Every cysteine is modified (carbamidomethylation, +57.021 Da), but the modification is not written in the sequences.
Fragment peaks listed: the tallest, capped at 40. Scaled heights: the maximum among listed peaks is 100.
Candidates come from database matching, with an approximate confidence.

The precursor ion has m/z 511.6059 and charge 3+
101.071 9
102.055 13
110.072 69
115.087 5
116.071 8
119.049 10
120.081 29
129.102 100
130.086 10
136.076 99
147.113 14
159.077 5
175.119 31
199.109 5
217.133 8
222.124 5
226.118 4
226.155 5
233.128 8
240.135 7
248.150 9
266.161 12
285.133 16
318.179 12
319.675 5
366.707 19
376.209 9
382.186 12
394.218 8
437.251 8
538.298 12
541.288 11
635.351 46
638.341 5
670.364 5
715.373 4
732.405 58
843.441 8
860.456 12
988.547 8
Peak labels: 136.08 = immonium Y, 110.07 = immonium H, 732.41 = y6, 635.35 = y5, 175.12 = y1, 120.08 = immonium F, 366.71 = y6(2+), 285.13 = internal-FH, 382.19 = internal-PFH, 538.30 = y4, 318.18 = y5(2+), 860.46 = y7, 266.16 = internal-HK, 541.29 = internal-FHKQ, 101.07 = immonium Q, 394.22 = internal-HKQ, 843.44 = y7-NH3, 437.25 = y3, 988.55 = y8, 233.13 = a2, 199.11 = internal-PT, 638.34 = internal-PFHKQ, 226.12 = internal-QP, 715.37 = y6-NH3
Ranking:
#1 YPFHKQPPTYVR (prob. 0.99)
Mods: none; Molecular formula: C74H105N19O17; Precursor error: +1.5 ppm; Protein: Lipase maturation factor 2 (LMF2, Q9BU23); Order not fixed by the main ion series: Y1-H4, Y10-V11

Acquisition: The analysed material came from Homo sapiens. Conditions of this sample: material: primary fibroblasts; treatment: untreated control; extract: nuclear protein fraction; method: LC-MS/MS Q Exactive, data-dependent, label-free. Digestion: trypsin. MS2 fragmentation method: HCD.